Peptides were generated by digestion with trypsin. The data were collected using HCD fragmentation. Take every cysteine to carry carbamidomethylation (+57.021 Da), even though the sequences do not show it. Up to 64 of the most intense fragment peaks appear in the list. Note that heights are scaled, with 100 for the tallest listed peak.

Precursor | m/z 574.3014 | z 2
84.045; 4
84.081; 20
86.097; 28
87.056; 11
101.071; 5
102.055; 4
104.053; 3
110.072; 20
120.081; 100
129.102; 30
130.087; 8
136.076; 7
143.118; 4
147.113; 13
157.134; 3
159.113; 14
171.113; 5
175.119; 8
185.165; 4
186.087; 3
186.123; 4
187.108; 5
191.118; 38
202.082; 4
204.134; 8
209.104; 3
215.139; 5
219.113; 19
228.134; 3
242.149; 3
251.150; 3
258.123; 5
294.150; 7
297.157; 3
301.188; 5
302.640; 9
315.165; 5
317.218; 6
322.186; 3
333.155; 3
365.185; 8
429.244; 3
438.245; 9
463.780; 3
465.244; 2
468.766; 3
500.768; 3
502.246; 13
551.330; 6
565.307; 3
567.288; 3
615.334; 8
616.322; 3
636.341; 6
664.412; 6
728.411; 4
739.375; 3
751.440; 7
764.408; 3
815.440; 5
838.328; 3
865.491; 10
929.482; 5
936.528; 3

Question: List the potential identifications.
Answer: FANSLLHAM[+15.9949]K
Conf.: confident, 99%

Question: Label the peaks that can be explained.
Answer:
ion	m/z
imm. K-NH3	84.081
imm. L/I	86.097
imm. N	87.056
imm. M	104.053
imm. H	110.072
imm. F	120.081
y1-H2O	129.102
y1-NH3	130.087
y1	147.113
int. AN	186.087
a2	191.118
int. NS	202.082
int. HA	209.104
b2	219.113
int. LH	251.150
y2	294.150
int. NSL-H2O	297.157
y3-CH4SO	301.188
int. NSL	315.165
int. LHA	322.186
b3	333.155
y3	365.185
y4-CH4SO	438.245
y8++	465.244
y9-CH4SO++	468.766
y9++	500.768
y4	502.246
y5-CH4SO	551.330
y5	615.334
y6-CH4SO	664.412
y6	728.411
y7	815.440
y8-CH4SO	865.491
y8	929.482
y9-CH4SO	936.528

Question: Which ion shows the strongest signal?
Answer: Peak at m/z 120.081, assigned imm. F: the immonium ion of phenylalanine.

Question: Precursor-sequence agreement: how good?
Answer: Calc. m/z 574.3001, error +2.3 ppm.

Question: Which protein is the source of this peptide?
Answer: Malate dehydrogenase (EmuJ_001185100, A0A068Y1E9), residues 259 to 268 (not unique: other genes encoding it, 1).